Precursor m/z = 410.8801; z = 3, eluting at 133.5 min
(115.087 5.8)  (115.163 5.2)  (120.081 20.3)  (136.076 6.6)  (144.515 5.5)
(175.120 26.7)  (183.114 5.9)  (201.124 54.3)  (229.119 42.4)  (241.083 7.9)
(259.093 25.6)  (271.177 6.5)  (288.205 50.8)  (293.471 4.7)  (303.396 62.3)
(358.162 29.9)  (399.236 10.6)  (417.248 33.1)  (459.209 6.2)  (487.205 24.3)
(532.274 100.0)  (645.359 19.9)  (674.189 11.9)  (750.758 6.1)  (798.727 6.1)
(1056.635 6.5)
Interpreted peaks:
532.27: y4
201.12: a2
288.21: y2
229.12: b2
417.25: y3
358.16: b3
175.12: y1
259.09: int EE
487.21: b4
645.36: y5
399.24: y3-H2O
241.08: int EE-H2O
271.18: y2-NH3
459.21: a4
Suggested sequence: DLEEVLDEIR (0.99)
Modified residues: none | Matched intensity: 75% | Bonds covered: 8 of 9 | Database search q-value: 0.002 | Protein: Leucine-rich PPR motif-containing protein, mitochondrial (bsf, Q9VJ86) | Position in protein: 82-91 | Order not shown by the fragments: D1-L2

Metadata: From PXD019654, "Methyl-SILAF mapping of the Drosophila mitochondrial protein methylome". The sample material stems from Drosophila melanogaster. The enzyme used for digestion was trypsin. Fragmented using HCD.